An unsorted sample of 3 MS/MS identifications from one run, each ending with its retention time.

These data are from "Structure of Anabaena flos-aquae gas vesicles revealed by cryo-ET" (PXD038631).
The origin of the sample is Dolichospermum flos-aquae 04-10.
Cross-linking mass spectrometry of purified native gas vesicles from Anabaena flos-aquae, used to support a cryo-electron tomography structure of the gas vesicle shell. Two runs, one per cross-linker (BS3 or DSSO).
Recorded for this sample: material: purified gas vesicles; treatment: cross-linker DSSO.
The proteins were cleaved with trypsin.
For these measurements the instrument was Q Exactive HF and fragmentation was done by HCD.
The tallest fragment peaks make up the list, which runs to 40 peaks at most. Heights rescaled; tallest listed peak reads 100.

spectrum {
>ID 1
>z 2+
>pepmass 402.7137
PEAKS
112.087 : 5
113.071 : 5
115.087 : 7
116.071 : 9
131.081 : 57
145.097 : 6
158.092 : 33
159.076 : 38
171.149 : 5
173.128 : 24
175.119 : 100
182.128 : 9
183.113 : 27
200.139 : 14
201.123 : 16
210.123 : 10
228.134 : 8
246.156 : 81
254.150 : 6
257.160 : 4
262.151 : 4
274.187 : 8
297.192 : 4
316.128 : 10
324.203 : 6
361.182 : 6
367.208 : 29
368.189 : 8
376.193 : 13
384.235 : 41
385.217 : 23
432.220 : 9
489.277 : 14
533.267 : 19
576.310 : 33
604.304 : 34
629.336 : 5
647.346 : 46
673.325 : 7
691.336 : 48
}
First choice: LSATADAR, 90%
Matched peaks: 175.119 y1, 246.156 y2, 131.081 int. SA-CO, 691.336 y7, 159.076 int. SA, 604.304 y6, 158.092 y1-NH3, 183.113 b2-H2O, 173.128 a2, 533.267 y5, 201.123 b2, 432.220 y4, 673.325 y7-H2O, 361.182 y3, 254.150 b3-H2O, 112.087 imm R-NH3
Retention time: 5.5 min

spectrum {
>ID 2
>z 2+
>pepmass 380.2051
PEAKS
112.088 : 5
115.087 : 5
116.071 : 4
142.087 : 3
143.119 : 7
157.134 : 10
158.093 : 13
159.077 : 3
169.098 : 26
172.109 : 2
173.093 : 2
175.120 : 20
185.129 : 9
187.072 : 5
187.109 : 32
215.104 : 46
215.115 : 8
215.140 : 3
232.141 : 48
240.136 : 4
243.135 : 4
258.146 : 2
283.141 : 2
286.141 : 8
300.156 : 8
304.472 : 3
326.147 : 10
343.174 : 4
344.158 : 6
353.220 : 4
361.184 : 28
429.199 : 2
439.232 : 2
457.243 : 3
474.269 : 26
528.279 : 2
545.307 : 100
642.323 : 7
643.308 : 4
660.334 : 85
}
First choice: VDALEGR, 99%
Matched peaks: 545.307 y5, 660.334 y6, 232.141 y2, 215.104 b2, 187.109 a2, 361.184 y3, 474.269 y4, 175.120 y1, 158.093 y1-NH3, 157.134 int. AL-CO, 185.129 int. AL, 286.141 b3, 300.156 int. DAL, 215.115 y2-NH3, 642.323 y6-H2O, 344.158 y3-NH3, 112.088 imm R-NH3, 187.072 int. DA, 343.174 y3-H2O, 243.135 int. LE, 643.308 y6-NH3, 159.077 int. DA-CO, 215.140 int. LE-CO, 457.243 y4-NH3, 528.279 y5-NH3, 429.199 int. DALE, 258.146 a3
Retention time: 6.9 min

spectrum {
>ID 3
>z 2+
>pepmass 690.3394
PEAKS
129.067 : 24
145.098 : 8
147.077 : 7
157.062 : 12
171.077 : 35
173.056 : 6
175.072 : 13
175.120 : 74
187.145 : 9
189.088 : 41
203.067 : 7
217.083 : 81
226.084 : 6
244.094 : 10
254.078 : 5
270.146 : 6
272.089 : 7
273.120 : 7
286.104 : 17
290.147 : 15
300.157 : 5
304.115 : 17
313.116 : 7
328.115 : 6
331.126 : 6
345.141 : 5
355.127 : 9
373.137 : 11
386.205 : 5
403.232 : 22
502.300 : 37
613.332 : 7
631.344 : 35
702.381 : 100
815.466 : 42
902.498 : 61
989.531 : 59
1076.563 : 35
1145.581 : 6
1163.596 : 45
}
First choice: TN(+0.98)SSSSLAEVIDR, 95%
Matched peaks: 702.381 y6, 217.083 b2, 175.120 y1, 902.498 y8, 989.531 y9, 1163.596 y11, 815.466 y7, 189.088 a2, 502.300 y4, 1076.563 y10, 631.344 y5, 403.232 y3, 286.104 b3-H2O, 304.115 b3, 290.147 y2, 175.072 int. SS, 157.062 int. SS-H2O, 373.137 b4-H2O, 613.332 y5-H2O, 147.077 int. SS-CO, 273.120 y2-NH3, 203.067 int. N(+0.98)S, 1145.581 y11-H2O, 300.157 int. AEV, 386.205 y3-NH3
Retention time: 16.8 min